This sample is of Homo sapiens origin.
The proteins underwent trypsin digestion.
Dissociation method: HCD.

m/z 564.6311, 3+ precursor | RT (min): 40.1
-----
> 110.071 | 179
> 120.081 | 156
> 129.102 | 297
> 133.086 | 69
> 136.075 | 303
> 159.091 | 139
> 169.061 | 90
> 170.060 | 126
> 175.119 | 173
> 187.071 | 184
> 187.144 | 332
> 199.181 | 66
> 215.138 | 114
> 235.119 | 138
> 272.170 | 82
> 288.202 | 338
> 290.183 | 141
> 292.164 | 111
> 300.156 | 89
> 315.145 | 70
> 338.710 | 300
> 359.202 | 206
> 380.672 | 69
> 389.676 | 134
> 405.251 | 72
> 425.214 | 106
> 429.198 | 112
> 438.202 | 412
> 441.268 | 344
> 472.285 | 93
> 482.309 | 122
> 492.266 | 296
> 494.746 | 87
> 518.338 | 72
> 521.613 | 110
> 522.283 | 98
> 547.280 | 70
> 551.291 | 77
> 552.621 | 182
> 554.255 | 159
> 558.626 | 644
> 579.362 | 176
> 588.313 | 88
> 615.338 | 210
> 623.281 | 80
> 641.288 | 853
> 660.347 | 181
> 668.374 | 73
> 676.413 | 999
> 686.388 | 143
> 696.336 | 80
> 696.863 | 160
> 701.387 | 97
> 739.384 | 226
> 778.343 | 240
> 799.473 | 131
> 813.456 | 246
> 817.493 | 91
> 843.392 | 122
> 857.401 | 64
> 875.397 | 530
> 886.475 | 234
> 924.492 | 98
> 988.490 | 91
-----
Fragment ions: [(110.071, "imm(H)"), (136.075, "imm(Y)"), (169.061, "b2-H2O"), (175.119, "y1"), (187.071, "b2"), (235.119, "internal PH"), (292.164, "internal YK"), (300.156, "b3"), (380.672, "y6-H2O^2"), (389.676, "y6^2"), (405.251, "internal LYK"), (425.214, "y3"), (429.198, "y7-H2O^2"), (438.202, "y7^2"), (494.746, "y8^2"), (521.613, "y13^3"), (551.291, "y9^2"), (554.255, "y4"), (558.626, "p-H2O^3"), (615.338, "y10^2"), (623.281, "y5-H2O"), (641.288, "y5"), (686.388, "b6-H2O"), (696.863, "y11^2"), (778.343, "y6"), (799.473, "b7-H2O"), (817.493, "b7"), (857.401, "y7-H2O"), (875.397, "y7"), (988.490, "y8")]
Suggested sequence: EGLYKLLPHSEYSR
Match confidence: 0.99
Taxon: Homo sapiens
Neutral mass: 1690.871 Da
Stretches of unproven order: Y12-S13